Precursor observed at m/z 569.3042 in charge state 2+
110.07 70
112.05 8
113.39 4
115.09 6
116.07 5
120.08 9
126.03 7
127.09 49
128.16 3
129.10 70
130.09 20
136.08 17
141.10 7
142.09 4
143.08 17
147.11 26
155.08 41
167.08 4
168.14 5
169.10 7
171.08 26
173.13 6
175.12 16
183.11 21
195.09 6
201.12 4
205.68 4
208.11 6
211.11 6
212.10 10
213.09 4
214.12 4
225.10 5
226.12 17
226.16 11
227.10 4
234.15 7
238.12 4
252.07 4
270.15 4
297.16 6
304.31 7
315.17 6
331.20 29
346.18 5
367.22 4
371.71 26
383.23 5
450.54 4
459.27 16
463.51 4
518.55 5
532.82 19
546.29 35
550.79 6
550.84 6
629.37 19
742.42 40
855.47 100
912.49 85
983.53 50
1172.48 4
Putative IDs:
* GPAGP(ox)P(ox)GILGNR, 0.90
Calculated mass: 1136.5938 Da; Intensity explained: 52%; Protein's organism: Exaiptasia diaphana; Measured neutral mass: 1136.594 Da
Annotation: 127.09 [a2], 141.10 [int(PA-CO)], 143.08 [int(GP(ox)-CO)], 155.08 [b2], 169.10 [int(PA)], 171.08 [int(GP(ox))], 175.12 [y1], 208.11 [b3-H2O], 226.12 [b3], 227.10 [int(P(ox)P(ox))], 346.18 [y3], 371.71 [y7(2+)], 459.27 [y4], 629.37 [y6], 742.42 [y7], 855.47 [y8], 912.49 [y9], 983.53 [y10]

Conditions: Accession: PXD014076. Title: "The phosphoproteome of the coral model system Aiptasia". Material from Exaiptasia diaphana was analysed. Conditions of this sample: material: whole anemones; extract: TiO2 phosphopeptide enrichment after high pH fractionation. Enzymatic digestion was performed using trypsin. The software merged each recognised isotope cluster into one peak at charge 1.